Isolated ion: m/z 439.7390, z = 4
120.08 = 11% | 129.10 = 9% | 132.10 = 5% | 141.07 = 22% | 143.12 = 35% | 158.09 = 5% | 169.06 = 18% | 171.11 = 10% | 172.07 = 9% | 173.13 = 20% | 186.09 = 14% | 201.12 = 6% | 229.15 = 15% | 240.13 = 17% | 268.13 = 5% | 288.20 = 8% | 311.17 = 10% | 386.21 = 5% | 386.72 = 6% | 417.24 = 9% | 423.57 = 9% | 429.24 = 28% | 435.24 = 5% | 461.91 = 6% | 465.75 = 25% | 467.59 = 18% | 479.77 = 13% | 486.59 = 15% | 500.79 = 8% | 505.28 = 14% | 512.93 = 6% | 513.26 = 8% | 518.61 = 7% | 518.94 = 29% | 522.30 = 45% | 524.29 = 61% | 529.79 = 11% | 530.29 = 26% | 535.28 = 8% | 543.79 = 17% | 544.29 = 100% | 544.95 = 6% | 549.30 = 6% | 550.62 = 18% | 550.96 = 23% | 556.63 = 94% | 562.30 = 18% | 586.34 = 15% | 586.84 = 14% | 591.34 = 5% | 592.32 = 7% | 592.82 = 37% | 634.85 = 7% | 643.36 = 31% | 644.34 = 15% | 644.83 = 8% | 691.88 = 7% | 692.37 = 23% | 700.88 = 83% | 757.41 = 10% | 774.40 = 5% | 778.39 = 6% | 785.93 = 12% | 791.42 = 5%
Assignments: 132.10 (y1), 143.12 (int. GL-CO), 158.09 (a2), 169.06 (b2-NH3), 171.11 (int. GL), 172.07 (int. NG), 186.09 (b2), 288.20 (y2), 417.24 (y3), 429.24 (y10^3), 465.75 (y7^2), 467.59 (y11^3), 505.28 (y12^3), 522.30 (y8^2), 524.29 (y13^3), 562.30 (y14^3), 586.34 (y9^2), 634.85 (y10-NH3^2), 643.36 (y10^2), 691.88 (y11-H2O^2), 692.37 (y11-NH3^2), 700.88 (y11^2), 757.41 (y12^2), 774.40 (y6), 785.93 (y13^2)
Interpretation: ANGLDNKLREDLERL
Match probability: 0.99
Mods: none; Formula: C73H126N24O26; Monoisotopic mass: 1754.9275 Da; Mass error: -0.4 ppm; Cleavages seen: 12 of 14; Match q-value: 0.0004; Taxon: Homo sapiens

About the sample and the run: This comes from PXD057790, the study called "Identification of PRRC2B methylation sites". Sample: Homo sapiens. Sample conditions: strain: HEK 293T; extract: chymotrypsin digest. The proteins underwent chymotrypsin digestion. Instrument: Q Exactive (fragmentation by HCD).